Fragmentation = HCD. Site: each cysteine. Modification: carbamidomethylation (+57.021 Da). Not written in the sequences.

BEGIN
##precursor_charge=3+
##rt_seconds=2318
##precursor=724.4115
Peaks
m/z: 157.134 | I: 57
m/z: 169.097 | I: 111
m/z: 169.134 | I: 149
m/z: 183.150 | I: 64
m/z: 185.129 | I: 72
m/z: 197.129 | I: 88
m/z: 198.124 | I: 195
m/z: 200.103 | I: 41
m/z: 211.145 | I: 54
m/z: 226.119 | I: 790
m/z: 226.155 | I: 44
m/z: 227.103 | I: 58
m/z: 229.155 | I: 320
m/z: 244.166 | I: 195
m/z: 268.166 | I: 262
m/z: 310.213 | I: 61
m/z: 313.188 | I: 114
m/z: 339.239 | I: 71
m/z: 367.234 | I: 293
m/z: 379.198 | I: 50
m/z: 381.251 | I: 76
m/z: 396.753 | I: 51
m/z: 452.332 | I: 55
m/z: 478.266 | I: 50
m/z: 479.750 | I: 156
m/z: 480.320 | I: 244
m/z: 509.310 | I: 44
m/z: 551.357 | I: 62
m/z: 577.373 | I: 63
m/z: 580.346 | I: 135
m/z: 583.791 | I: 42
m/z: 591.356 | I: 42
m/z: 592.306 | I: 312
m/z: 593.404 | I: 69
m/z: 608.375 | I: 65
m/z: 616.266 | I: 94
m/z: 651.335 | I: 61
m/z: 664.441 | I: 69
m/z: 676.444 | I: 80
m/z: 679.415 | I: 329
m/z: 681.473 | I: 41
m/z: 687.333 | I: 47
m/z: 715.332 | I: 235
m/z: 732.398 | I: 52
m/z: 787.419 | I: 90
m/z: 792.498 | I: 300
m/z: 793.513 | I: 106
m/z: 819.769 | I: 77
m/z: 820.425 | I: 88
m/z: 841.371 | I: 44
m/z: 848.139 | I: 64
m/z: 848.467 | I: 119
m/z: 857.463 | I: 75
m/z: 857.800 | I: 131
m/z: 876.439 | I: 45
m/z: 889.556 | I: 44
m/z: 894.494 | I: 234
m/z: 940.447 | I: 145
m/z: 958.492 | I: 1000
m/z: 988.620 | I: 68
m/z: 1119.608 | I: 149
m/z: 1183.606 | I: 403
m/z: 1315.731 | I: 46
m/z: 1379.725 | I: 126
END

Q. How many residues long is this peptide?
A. 20 residues in total.

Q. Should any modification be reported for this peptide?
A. Yep: oxidation on M16.

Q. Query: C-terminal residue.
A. Lysine, symbol K.

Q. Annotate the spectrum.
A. 244.166 y2; 732.398 y6; 958.492 y8; 479.750 y8++; 1183.606 y10; 592.306 y10++; 1379.725 y12; 185.129 b2; 313.188 b3; 580.346 b6; 679.415 b7; 792.498 b8; 889.556 b9; 988.620 b10; 226.155 y2-H2O; 894.494 y8-CH4SO; 1119.608 y10-CH4SO; 583.791 y10-NH3++; 1315.731 y12-CH4SO; 157.134 a2; 268.166 internal PAV; 310.213 internal VLP; 367.234 internal PAVV; 480.320 internal PAVVL; 577.373 internal PAVVLP; 616.266 internal PEIM(+15.99)E; 715.332 internal PEIM(+15.99)EV

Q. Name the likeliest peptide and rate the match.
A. LAQPAVVLPVPQPEIM(+15.99)EVPK, 99%

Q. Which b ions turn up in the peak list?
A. b2, b3, b6, b7, b8, b9 and b10.

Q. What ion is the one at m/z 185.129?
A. Ion: b2. m/z: 185.129. Corresponds to the first 2 residues (LA), charge 1+.